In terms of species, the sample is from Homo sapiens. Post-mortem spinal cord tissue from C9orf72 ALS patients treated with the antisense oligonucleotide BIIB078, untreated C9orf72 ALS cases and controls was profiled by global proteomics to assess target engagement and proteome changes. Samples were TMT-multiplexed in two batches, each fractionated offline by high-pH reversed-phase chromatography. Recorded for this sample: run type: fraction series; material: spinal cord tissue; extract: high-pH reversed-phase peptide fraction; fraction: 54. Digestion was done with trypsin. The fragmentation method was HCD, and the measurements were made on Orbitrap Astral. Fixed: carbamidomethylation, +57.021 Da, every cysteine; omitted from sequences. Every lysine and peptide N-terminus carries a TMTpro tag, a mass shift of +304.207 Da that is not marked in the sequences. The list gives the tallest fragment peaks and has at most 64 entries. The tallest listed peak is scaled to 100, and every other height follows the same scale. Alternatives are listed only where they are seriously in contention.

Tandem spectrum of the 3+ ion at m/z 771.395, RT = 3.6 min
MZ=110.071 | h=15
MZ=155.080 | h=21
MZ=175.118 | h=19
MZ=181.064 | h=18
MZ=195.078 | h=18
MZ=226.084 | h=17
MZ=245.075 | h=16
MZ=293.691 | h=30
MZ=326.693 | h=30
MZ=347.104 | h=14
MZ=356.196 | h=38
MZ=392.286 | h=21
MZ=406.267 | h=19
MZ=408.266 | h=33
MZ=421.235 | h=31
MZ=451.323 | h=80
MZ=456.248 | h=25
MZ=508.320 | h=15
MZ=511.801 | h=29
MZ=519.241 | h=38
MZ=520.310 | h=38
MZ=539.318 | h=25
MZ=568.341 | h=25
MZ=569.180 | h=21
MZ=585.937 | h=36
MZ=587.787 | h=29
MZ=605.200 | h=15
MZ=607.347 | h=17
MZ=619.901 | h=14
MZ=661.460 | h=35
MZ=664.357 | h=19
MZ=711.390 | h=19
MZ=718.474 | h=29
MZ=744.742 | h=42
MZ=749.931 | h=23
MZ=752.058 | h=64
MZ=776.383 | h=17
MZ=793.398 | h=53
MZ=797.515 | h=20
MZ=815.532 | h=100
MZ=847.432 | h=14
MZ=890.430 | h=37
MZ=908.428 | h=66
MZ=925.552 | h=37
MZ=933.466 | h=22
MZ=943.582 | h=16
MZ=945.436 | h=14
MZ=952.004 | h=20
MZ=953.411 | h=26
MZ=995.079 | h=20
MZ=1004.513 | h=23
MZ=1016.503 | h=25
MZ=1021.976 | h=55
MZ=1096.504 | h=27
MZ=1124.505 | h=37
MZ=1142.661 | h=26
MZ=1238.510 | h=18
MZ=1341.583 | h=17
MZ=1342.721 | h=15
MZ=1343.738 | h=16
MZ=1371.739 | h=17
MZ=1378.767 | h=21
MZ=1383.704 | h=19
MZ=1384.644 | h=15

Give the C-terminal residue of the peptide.
Lysine, written K.

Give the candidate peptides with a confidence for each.
SQSGEDESMNQPGPIK
How sure: confident

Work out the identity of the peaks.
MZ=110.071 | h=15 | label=unknown
MZ=155.080 | h=21 | label=unknown
MZ=175.118 | h=19 | label=unknown
MZ=181.064 | h=18 | label=unknown
MZ=195.078 | h=18 | label=unknown
MZ=226.084 | h=17 | label=unknown
MZ=245.075 | h=16 | label=unknown
MZ=293.691 | h=30 | label=unknown
MZ=326.693 | h=30 | label=unknown
MZ=347.104 | h=14 | label=unknown
MZ=356.196 | h=38 | label=unknown
MZ=392.286 | h=21 | label=unknown
MZ=406.267 | h=19 | label=unknown
MZ=408.266 | h=33 | label=y5 2+
MZ=421.235 | h=31 | label=unknown
MZ=451.323 | h=80 | label=y1
MZ=456.248 | h=25 | label=unknown
MZ=508.320 | h=15 | label=unknown
MZ=511.801 | h=29 | label=unknown
MZ=519.241 | h=38 | label=unknown
MZ=520.310 | h=38 | label=b2
MZ=539.318 | h=25 | label=unknown
MZ=568.341 | h=25 | label=unknown
MZ=569.180 | h=21 | label=unknown
MZ=585.937 | h=36 | label=unknown
MZ=587.787 | h=29 | label=unknown
MZ=605.200 | h=15 | label=unknown
MZ=607.347 | h=17 | label=b3
MZ=619.901 | h=14 | label=unknown
MZ=661.460 | h=35 | label=y3
MZ=664.357 | h=19 | label=b4
MZ=711.390 | h=19 | label=unknown
MZ=718.474 | h=29 | label=y4
MZ=744.742 | h=42 | label=unknown
MZ=749.931 | h=23 | label=unknown
MZ=752.058 | h=64 | label=unknown
MZ=776.383 | h=17 | label=b5-NH3
MZ=793.398 | h=53 | label=b5
MZ=797.515 | h=20 | label=unknown
MZ=815.532 | h=100 | label=y5
MZ=847.432 | h=14 | label=unknown
MZ=890.430 | h=37 | label=b6-H2O
MZ=908.428 | h=66 | label=b6
MZ=925.552 | h=37 | label=unknown
MZ=933.466 | h=22 | label=unknown
MZ=943.582 | h=16 | label=y6
MZ=945.436 | h=14 | label=unknown
MZ=952.004 | h=20 | label=unknown
MZ=953.411 | h=26 | label=unknown
MZ=995.079 | h=20 | label=unknown
MZ=1004.513 | h=23 | label=unknown
MZ=1016.503 | h=25 | label=unknown
MZ=1021.976 | h=55 | label=unknown
MZ=1096.504 | h=27 | label=a8
MZ=1124.505 | h=37 | label=b8
MZ=1142.661 | h=26 | label=unknown
MZ=1238.510 | h=18 | label=b9-NH3
MZ=1341.583 | h=17 | label=unknown
MZ=1342.721 | h=15 | label=unknown
MZ=1343.738 | h=16 | label=unknown
MZ=1371.739 | h=17 | label=unknown
MZ=1378.767 | h=21 | label=unknown
MZ=1383.704 | h=19 | label=unknown
MZ=1384.644 | h=15 | label=unknown

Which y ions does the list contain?
y1, y3, y4, y5 and y6.